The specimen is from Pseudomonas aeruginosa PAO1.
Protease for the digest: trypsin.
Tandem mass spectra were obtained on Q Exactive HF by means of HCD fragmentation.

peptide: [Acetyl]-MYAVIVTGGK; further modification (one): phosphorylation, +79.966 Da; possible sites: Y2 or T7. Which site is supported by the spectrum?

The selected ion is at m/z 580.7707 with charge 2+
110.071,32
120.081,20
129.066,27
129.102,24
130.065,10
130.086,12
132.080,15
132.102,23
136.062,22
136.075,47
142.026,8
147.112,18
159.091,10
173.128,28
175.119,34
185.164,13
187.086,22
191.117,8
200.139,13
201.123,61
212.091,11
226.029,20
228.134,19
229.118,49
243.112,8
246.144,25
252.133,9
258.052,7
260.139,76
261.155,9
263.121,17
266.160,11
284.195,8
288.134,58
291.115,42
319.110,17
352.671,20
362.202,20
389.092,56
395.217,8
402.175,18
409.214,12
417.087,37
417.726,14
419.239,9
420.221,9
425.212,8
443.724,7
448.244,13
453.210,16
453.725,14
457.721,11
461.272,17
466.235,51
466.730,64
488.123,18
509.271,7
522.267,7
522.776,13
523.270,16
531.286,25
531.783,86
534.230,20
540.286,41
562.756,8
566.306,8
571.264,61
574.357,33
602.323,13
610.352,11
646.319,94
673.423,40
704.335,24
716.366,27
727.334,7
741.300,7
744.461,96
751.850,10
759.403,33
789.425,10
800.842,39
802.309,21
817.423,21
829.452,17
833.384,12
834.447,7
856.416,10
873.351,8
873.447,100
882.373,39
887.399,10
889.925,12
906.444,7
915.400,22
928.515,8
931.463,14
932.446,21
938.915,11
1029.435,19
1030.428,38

The modification is on Y2: [Acetyl]-MY[Phospho]AVIVTGGK. Y2 fits b2 at 417.087, y7 at 673.423 and y8 at 744.461; the alternative, T7, fails to.

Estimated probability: 99%
Peaks accounted for: 129.102 y1-H2O | 130.086 y1-NH3 | 136.075 Y immonium | 147.112 y1 | 261.155 y3 | 284.195 AVI internal | 362.202 y4 | 389.092 a2 | 417.087 b2 | 461.272 y5 | 488.123 b3 | 531.783 parent-H3PO4^2+ | 574.357 y6 | 673.423 y7 | 744.461 y8